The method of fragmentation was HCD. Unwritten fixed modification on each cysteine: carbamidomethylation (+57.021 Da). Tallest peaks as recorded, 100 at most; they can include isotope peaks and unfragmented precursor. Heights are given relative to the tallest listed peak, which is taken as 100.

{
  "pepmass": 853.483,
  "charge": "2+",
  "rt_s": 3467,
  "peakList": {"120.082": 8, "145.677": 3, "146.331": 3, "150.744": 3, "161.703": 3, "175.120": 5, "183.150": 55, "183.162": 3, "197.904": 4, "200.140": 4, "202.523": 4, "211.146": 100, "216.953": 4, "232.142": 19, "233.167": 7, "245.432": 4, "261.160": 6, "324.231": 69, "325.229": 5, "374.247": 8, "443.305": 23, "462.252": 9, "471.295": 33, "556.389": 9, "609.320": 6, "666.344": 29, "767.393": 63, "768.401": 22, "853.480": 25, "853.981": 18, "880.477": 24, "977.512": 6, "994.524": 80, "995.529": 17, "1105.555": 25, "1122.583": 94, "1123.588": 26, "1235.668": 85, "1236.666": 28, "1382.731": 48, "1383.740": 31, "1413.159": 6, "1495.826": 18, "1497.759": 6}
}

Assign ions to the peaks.
120.082: imm F; 175.120: y1; 183.150: a2; 211.146: b2; 232.142: y2; 233.167: int. LF-CO; 261.160: int. LF; 324.231: b3; 374.247: int. LLF; 443.305: a4; 462.252: y4; 471.295: b4; 609.320: y5; 666.344: y6; 767.393: y7; 768.401: y7 13C; 853.480: prec^2; 853.981: prec^2 13C; 880.477: y8; 994.524: y9; 995.529: y9 13C; 1105.555: y10-NH3; 1122.583: y10; 1123.588: y10 13C; 1235.668: y11; 1236.666: y11 13C; 1382.731: y12; 1383.740: y12 13C; 1495.826: y13

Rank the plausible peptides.
PLLFLQNITGFMVGR (0.99)

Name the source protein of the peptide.
Methylcrotonoyl-CoA carboxylase beta chain, mitochondrial (MCCC2, Q9HCC0), residues 397 to 411.

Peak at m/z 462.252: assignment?
The signal at m/z 462.252 corresponds to y4, namely the last 4 residues (MVGR), charge 1+.

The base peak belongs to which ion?
m/z 211.146: b2, the first 2 residues (PL), charge 1+.